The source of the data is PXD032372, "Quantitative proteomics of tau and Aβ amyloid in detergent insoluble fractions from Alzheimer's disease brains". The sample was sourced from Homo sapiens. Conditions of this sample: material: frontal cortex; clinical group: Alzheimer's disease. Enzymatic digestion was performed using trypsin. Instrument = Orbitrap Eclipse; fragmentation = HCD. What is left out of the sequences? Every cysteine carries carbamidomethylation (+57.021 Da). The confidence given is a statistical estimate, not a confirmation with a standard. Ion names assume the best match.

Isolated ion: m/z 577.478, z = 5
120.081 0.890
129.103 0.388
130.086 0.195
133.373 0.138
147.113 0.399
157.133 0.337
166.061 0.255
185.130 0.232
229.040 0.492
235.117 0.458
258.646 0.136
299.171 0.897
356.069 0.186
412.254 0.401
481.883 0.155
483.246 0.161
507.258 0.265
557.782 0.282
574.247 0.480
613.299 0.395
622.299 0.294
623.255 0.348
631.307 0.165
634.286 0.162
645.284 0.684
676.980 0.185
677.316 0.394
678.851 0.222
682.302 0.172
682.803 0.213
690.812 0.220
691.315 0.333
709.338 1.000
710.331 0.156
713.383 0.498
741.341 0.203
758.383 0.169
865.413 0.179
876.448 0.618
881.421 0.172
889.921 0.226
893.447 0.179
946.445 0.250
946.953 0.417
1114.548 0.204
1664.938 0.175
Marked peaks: 147.113 (y1 +K), 713.383 (y6), 876.448 (y7 +Y), 507.258 (y8++ +H), 1114.548 (y9 +T), 557.782 (y9++), 622.299 (y10++ +E), 678.851 (y11++ +I), 889.921 (y14++ +CDF), 946.445 (y15++ +L), 631.307 (y15+++), 676.980 (y16+++ +H), 709.338 (y17+++ +P), 185.130 (b2 +LA), 758.383 (b7), 690.812 (b12++), 129.103 (y1-H2O), 130.086 (y1-NH3), 613.299 (y10-H2O++), 741.341 (b7-NH3), 682.302 (b12-NH3++), 157.133 (a2), 235.117 (internal-PH), 120.081 (Imm-F), 677.316 (y16+++ isotope), 682.803 (b12-NH3++ isotope), 691.315 (b12++ isotope), 946.953 (y15++ isotope)
Best candidate: LATDKNDPHLCDFIETHYLN[Ammonia-loss]EQVK
ID confidence: about even, 50%
Other contenders: LATDKNDPHLCDFIETHYLNEQ[Ammonia-loss]VK [less likely, 25%]
Too few site-determining ions to place the modification firmly.
Measured neutral mass: 2882.354 Da